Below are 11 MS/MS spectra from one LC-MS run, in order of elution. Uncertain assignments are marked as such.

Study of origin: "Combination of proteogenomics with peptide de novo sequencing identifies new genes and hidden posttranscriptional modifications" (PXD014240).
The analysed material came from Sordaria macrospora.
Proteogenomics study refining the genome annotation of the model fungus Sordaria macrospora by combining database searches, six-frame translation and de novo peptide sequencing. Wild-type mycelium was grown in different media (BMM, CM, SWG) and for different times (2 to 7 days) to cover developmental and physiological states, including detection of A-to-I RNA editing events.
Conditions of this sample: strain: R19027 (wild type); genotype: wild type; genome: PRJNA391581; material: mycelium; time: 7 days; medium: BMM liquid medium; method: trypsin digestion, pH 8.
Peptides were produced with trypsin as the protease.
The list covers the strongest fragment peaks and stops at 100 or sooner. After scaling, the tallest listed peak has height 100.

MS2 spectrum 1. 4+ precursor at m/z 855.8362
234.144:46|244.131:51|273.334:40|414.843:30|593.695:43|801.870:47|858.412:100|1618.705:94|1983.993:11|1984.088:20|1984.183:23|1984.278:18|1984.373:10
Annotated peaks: no assignments
Leading candidate: no confident match

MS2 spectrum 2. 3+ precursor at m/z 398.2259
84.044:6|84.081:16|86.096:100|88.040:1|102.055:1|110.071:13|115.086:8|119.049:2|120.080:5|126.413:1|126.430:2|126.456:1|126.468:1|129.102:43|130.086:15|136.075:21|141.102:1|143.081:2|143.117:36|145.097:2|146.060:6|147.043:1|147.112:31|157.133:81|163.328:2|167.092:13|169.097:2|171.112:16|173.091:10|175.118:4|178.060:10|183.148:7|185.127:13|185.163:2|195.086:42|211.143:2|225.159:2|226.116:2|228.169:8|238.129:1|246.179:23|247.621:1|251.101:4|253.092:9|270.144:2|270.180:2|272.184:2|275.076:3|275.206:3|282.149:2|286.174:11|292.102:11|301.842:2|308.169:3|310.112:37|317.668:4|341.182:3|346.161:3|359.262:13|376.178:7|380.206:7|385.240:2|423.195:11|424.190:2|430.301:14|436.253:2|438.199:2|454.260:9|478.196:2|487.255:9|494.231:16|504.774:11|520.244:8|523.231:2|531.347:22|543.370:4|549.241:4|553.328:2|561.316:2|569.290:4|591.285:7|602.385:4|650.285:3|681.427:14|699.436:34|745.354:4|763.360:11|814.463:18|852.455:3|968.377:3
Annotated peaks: no assignments
Leading candidate: none found

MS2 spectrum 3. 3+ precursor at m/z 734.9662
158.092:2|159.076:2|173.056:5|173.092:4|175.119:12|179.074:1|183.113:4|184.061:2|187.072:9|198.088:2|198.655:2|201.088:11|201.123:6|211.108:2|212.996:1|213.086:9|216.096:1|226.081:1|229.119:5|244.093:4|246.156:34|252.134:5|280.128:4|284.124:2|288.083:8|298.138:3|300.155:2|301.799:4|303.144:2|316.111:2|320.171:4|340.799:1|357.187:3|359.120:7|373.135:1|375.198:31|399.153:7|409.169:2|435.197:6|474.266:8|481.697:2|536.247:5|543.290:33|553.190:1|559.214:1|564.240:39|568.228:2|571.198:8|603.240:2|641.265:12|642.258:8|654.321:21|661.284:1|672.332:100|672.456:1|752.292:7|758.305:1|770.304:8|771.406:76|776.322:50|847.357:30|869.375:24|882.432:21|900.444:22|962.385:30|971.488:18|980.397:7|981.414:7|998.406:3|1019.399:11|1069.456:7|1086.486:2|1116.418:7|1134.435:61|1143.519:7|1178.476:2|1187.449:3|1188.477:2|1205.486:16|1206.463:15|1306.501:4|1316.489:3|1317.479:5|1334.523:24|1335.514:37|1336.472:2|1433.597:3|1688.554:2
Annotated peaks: no assignments
Leading candidate: no confident match

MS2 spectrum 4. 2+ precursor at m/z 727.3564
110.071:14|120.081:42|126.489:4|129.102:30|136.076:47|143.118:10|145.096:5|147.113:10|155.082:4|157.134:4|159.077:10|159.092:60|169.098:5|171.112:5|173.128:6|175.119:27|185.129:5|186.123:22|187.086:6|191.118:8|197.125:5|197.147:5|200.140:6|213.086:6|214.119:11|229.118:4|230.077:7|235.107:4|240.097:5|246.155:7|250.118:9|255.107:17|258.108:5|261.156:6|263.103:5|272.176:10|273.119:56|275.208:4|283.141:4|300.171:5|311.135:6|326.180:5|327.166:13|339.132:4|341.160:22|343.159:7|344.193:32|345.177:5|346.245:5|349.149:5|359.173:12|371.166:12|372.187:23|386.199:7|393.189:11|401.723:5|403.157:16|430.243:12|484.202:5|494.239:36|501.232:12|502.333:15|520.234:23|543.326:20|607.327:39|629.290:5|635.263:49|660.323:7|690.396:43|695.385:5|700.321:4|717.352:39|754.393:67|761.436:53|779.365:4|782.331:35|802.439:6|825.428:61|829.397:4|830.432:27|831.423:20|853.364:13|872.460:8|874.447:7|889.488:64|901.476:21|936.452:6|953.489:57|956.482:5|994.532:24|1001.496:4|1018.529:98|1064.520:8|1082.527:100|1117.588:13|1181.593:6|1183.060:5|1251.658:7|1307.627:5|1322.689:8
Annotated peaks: no assignments
Leading candidate: not identified

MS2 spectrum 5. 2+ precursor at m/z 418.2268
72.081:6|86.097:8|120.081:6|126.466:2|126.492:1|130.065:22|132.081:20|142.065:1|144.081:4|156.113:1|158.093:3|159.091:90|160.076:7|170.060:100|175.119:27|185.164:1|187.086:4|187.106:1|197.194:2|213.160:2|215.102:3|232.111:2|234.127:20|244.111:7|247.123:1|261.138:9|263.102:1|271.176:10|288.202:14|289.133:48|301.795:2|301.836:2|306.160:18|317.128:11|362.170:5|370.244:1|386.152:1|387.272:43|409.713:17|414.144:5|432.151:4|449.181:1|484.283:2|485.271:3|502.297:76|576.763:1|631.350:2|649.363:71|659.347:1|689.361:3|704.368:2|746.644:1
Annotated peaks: no assignments
Leading candidate: unknown

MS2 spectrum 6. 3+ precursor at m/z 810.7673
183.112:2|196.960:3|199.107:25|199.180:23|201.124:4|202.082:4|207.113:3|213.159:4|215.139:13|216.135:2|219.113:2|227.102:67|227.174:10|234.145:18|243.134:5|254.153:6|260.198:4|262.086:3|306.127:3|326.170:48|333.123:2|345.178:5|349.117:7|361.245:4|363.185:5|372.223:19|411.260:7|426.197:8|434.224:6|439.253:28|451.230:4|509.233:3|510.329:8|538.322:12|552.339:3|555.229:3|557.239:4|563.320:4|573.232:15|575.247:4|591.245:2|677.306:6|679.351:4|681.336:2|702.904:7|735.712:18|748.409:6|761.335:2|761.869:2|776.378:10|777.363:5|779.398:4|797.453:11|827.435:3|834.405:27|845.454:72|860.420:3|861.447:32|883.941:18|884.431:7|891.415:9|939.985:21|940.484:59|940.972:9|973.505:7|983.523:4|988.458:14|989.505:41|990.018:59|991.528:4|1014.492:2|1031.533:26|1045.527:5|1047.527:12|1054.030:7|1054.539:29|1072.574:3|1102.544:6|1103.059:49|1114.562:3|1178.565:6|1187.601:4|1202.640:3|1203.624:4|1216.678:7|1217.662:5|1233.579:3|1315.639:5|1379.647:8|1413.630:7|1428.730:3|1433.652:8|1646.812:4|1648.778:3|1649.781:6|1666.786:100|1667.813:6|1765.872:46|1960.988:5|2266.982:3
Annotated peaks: no assignments
Leading candidate: unidentified
Seems to contain ions of: EISNM(+15.99)WPGQAMTLK [z=2] - b2 243.134, y2 260.198, y3 361.245, y5 563.320, b5 591.245, y8 845.454, y9 1031.533, y10 1178.565, y12 1379.647

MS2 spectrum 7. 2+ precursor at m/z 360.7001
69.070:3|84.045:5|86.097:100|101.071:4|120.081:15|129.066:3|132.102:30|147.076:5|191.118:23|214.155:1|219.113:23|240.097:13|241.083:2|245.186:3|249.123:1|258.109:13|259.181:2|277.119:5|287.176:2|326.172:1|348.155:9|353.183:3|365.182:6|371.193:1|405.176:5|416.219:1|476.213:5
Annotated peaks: no assignments
Leading candidate: unassigned

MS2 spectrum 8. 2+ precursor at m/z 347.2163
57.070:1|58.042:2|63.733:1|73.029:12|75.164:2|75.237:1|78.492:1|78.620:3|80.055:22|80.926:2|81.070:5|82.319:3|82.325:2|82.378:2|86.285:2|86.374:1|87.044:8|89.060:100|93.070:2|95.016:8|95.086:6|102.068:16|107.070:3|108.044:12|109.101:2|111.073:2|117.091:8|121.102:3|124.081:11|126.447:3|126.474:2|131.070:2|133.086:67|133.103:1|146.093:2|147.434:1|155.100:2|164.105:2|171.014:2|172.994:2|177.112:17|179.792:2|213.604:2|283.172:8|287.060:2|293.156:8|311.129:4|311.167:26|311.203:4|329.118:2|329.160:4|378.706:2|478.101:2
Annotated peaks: no assignments
Leading candidate: unassigned

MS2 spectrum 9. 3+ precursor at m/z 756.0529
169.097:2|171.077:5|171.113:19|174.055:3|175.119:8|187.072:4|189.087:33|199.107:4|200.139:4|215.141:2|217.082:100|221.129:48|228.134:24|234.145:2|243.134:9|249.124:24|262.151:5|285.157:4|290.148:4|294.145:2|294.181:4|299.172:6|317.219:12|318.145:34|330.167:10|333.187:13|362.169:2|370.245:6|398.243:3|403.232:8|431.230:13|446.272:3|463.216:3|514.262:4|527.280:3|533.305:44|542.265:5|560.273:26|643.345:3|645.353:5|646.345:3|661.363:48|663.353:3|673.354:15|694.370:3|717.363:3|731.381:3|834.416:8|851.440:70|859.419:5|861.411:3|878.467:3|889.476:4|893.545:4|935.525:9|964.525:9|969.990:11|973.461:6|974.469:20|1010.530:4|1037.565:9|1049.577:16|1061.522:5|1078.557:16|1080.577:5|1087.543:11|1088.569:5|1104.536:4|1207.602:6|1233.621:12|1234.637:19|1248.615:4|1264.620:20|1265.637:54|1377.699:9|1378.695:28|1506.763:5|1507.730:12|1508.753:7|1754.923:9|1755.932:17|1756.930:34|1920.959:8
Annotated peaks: no assignments
Leading candidate: unidentified

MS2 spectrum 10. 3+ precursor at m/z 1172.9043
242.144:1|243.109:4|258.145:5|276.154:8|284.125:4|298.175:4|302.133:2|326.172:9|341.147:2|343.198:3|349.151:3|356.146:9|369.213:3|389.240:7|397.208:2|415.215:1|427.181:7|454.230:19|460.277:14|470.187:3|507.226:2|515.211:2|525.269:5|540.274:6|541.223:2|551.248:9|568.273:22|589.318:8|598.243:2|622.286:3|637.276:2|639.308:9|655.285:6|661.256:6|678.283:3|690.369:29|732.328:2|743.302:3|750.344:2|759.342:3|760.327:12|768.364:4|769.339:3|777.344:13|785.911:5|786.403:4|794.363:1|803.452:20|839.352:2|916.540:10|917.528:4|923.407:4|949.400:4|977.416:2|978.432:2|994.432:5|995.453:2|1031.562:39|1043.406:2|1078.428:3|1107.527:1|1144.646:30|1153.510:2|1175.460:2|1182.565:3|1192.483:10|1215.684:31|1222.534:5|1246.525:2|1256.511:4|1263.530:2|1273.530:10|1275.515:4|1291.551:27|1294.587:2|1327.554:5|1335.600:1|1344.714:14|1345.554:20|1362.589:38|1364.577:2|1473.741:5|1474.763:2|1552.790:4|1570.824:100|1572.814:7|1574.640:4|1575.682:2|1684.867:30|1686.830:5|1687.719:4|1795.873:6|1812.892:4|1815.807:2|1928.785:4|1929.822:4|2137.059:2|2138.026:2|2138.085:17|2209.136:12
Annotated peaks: no assignments
Leading candidate: unidentified

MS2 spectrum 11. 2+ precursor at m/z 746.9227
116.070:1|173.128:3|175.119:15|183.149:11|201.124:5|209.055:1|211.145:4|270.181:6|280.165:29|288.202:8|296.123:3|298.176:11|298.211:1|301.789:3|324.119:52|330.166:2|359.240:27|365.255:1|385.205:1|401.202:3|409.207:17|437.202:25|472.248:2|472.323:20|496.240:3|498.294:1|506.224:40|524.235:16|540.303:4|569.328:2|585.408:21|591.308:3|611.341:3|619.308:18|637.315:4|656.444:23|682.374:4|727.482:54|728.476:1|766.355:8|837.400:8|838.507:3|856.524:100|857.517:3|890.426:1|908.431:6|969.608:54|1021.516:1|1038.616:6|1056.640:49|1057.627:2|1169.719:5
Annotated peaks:
y1 +R	175.119
y2 +L	288.202
y3 +A	359.240
b2 +LS	201.124
b4 +SP	385.205
a2	173.128
Leading candidate: LSSPVVSSTLYALR
P(correct): 35%
Competing matches: something unlisted 65%